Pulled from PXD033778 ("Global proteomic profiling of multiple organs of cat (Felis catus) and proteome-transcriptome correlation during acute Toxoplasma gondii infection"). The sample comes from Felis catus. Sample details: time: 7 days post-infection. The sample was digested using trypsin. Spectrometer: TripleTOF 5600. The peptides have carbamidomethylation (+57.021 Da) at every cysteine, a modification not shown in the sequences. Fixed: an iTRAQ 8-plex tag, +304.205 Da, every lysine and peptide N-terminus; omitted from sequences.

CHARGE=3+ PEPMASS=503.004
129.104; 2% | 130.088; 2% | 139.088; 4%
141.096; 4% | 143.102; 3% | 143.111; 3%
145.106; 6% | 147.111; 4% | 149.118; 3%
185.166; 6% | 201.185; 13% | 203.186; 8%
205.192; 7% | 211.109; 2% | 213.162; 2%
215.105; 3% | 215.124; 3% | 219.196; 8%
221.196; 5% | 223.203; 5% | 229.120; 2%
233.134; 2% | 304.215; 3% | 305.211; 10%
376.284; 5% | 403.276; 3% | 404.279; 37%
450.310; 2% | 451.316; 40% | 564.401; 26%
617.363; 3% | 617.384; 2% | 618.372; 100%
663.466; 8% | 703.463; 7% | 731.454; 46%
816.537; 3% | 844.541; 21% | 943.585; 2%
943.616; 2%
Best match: VVDLLVIK
Probability correct: 0.99
Mods: only the fixed ones | Formula: C57[13C]14H127N15[15N]2O17 | Calculated monoisotopic mass: 1506.0006 Da | Explained intensity: 73% | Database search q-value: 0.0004 | From protein: NADH dehydrogenase [ubiquinone] 1 alpha subcomplex subunit 6 (NDUFA6, A0ABI7ZHZ0) | Residues: 78-85 | Organism: Felis catus | Residues whose order the peaks leave open: V2-D3
Annotation: y1 451.32, y2 564.40, y3 663.47, b1 404.28, b3 618.37, b4 731.45, b5 844.54, b6 943.62, a1 376.28, a4 703.46, tag ion 305.21